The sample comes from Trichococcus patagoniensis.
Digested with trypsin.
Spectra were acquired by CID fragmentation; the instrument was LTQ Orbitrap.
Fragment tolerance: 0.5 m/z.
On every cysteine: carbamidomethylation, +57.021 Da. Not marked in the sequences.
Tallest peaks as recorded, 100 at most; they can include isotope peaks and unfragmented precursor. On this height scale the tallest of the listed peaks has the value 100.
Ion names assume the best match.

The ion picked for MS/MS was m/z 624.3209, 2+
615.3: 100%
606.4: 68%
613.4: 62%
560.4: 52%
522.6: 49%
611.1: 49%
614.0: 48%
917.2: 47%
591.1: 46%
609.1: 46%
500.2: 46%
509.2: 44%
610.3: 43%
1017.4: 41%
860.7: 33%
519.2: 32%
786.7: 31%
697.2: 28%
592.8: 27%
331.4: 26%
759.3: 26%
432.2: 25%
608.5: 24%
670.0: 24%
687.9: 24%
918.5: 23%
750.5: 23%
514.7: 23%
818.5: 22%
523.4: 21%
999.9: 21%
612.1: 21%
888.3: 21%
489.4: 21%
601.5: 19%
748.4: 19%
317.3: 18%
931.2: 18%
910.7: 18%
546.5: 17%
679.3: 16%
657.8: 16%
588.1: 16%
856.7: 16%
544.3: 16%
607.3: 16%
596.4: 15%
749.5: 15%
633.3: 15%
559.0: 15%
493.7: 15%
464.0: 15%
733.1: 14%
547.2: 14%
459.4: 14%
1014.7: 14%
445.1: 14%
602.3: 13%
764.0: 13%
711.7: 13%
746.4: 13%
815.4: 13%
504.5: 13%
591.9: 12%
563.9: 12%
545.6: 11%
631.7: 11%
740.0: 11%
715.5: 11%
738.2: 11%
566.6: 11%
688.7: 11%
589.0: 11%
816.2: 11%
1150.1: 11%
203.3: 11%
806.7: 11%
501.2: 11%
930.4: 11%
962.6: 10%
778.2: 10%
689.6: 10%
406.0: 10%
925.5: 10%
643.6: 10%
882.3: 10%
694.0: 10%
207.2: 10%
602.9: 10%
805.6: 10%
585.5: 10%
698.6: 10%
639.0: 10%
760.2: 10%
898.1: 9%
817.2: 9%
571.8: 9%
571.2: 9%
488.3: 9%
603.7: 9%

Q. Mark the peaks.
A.
432.2 → y4
560.4 → y5 +K
759.3 → y7 +AQ
888.3 → y8 +E
1017.4 → y9 +E
509.2 → y9 2+
917.2 → b8
615.3 → prec-H2O 2+
760.2 → y7 isotope

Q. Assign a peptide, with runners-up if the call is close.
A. MVEEAQKTPSK (very strong)

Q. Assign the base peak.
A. The signal at m/z 615.3 is annotated prec-H2O 2+: the whole peptide after loss of water.

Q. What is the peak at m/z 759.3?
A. Ion y7 is the peak at m/z 759.3: the last 7 residues (AQKTPSK), charge 1+.

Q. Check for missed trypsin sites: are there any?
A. Cleavage did not occur after K7; the total is 1.